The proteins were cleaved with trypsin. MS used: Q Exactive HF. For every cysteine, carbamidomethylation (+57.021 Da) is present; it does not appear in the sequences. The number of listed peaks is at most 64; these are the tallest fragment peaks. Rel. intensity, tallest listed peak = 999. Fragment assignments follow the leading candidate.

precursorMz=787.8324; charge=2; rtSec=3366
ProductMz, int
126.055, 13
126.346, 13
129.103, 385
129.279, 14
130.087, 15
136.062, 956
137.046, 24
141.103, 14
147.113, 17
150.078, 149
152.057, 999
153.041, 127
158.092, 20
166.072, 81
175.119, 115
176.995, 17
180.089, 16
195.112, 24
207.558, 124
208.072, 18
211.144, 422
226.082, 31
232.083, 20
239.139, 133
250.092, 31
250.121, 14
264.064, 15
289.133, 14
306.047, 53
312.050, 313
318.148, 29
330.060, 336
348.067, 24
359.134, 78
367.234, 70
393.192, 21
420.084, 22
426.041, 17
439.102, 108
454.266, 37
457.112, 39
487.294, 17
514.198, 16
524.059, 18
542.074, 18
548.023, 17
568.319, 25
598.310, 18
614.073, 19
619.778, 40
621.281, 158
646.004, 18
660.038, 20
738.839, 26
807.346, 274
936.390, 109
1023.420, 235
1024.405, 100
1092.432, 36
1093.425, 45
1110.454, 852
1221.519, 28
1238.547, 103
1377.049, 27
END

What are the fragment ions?
1110.45 = y11 | 807.35 = y8 | 1023.42 = y10 | 621.28 = y6 | 239.14 = b2-H3PO4 | 175.12 = y1 | 936.39 = y9 | 1238.55 = y12 | 367.23 = b3-H3PO4 | 1093.43 = y11-NH3 | 619.78 = y12^2+ | 454.27 = b4-H3PO4 | 1221.52 = y12-NH3 | 738.84 = precursor-H3PO4^2+ | 393.19 = y3 | 158.09 = y1-NH3 | 289.13 = y2-NH3

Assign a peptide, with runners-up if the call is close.
  [Acetyl]-T[Phospho]LKSSEGEGGNSMR	near certain, 99%

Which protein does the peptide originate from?
55 kDa erythrocyte membrane protein (Mpp1, P70290), residues 2 to 15.

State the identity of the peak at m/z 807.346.
Peak m/z 807.346 -> y8: the last 8 residues (GEGGNSMR), charge 1+.

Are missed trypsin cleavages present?
After K3; 1 in total.